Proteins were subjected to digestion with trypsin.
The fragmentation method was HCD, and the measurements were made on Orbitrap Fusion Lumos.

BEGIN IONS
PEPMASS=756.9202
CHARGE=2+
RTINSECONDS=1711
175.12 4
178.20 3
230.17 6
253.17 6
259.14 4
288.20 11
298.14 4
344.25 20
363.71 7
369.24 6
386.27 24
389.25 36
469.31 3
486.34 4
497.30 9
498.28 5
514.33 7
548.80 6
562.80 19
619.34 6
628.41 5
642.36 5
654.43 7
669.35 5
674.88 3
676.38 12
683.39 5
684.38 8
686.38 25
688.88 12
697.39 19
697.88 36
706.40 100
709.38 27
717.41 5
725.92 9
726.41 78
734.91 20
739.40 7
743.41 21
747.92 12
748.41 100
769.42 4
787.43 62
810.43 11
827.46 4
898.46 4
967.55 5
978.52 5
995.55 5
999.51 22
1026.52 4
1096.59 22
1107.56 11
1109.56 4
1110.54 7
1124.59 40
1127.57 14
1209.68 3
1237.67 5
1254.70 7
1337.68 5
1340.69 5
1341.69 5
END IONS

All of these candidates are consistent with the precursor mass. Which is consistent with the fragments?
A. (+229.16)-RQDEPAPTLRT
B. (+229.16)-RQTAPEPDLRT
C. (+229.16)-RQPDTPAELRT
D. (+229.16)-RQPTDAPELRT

C. How many b and y ions match? 10 for A, 11 for B, 16 for C and 14 for D.

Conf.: secure, 99%
What each peak is: y3 389.25 | y6 686.38 | y7 787.43 | y9 999.51 | y10 1127.57 | b1 386.27 | b2 514.33 | b4 726.41 | b5 827.46 | b7 995.55 | b7²⁺ 498.28 | b8 1124.59 | b8²⁺ 562.80 | b9 1237.67 | b9²⁺ 619.34 | b10²⁺ 697.39 | y2-NH3 259.14 | y6-NH3 669.35 | y7-H2O 769.42 | y10-H2O 1109.56 | y10-NH3 1110.54 | b2-NH3 497.30 | b4-NH3 709.38 | b5-NH3 810.43 | b7-NH3 978.52 | b8-NH3 1107.56 | b10-NH3²⁺ 688.88 | a2 486.34 | a7 967.55 | a8 1096.59 | a9 1209.68 | prec-H2O²⁺ 747.92 | prec-NH3²⁺ 748.41 | internal PAE 298.14 | tag ion 230.17